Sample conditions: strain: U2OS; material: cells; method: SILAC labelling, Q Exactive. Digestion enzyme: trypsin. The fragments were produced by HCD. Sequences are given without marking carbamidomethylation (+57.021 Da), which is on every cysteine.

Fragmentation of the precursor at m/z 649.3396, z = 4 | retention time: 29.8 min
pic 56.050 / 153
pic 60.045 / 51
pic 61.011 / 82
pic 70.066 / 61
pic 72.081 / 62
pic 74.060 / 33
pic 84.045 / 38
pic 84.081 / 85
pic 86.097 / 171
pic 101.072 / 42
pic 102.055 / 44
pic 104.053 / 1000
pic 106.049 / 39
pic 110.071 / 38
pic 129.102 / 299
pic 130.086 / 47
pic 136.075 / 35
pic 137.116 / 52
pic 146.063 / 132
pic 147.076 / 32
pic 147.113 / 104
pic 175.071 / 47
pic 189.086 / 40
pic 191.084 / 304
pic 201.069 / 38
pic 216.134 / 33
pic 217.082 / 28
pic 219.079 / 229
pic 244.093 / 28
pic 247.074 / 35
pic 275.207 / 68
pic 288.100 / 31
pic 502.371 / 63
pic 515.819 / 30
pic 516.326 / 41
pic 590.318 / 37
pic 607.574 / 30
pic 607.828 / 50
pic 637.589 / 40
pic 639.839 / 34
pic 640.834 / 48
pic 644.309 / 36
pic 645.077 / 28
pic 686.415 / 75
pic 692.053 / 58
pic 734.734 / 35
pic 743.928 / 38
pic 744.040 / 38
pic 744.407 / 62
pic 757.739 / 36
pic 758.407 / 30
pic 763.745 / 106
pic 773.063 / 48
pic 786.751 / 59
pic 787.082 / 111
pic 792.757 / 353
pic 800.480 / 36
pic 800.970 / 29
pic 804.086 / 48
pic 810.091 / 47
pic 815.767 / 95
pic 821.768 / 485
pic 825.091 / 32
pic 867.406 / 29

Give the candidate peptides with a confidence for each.
MSSSEEESKIDLLDRKEDVKKK
Estimated confidence: 0.99
Not ruled out: n/a

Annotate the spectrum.
147.11  y1
74.06  y1^2
275.21  y2
502.37  y4
515.82  y8^2
686.42  y11^2
743.93  y12^2
800.48  y13^2
734.73  y18^3
763.75  y19^3
792.76  y20^3
821.77  y21^3
219.08  b2
129.10  y1-H2O
130.09  y1-NH3
201.07  b2-H2O
288.10  b3-H2O
191.08  a2
645.08  p-NH3^4
147.08  SS-CO internal
175.07  SS internal
189.09  SE-CO internal
216.13  SK internal
217.08  SE internal
60.05  immonium S
72.08  immonium V
84.05  immonium E-H2O
84.08  immonium K-NH3
86.10  immonium L/I
102.06  immonium E
104.05  immonium M

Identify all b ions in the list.
b2.

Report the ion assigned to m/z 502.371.
Peak m/z 502.371 -> y4: the last 4 residues (VKKK), charge 1+.

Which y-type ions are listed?
y1, y2, y4, y8, y11, y12, y13, y18, y19, y20 and y21.